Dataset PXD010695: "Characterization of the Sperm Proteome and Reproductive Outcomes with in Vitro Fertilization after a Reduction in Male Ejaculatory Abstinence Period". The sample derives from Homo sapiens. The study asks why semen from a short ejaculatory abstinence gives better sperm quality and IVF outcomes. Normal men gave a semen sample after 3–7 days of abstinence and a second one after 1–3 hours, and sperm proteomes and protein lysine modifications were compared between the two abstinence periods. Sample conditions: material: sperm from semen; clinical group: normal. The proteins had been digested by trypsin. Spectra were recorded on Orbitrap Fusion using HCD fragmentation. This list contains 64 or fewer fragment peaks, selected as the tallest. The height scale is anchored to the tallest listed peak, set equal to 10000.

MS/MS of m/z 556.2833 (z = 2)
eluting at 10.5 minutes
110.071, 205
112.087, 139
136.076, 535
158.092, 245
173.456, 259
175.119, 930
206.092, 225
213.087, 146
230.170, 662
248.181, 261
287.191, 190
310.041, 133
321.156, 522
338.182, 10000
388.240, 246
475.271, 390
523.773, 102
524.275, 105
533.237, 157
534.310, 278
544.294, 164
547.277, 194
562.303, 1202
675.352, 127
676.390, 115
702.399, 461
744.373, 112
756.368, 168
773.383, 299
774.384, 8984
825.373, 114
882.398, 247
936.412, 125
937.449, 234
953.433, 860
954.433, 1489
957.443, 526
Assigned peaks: 112.087 R-NH3 immonium, 136.076 Y immonium, 158.092 y1-NH3, 175.119 y1, 213.087 PD internal, 230.170 cleaved tag, 287.191 b1, 321.156 y2-NH3, 338.182 y2, 388.240 b2, 475.271 b3, 533.237 y4-NH3, 534.310 a4, 544.294 b4-H2O, 547.277 parent-H2O++, 562.303 b4, 756.368 b6-H2O, 774.384 b6, 825.373 y7, 937.449 b7
Putative peptide: [+229.1629]-GTSSPDYR
ID confidence: 0.99
Close rivals: none found
PTMs: a TMT 6/10/11-plex tag on the N-terminus | Formula: C44[13C]4H75N12[15N]O17 | Bond coverage: 6 of 7 | From protein: TBC1 domain family member 9B (TBC1D9B, Q66K14) | Residues: 992-999 | Organism: Homo sapiens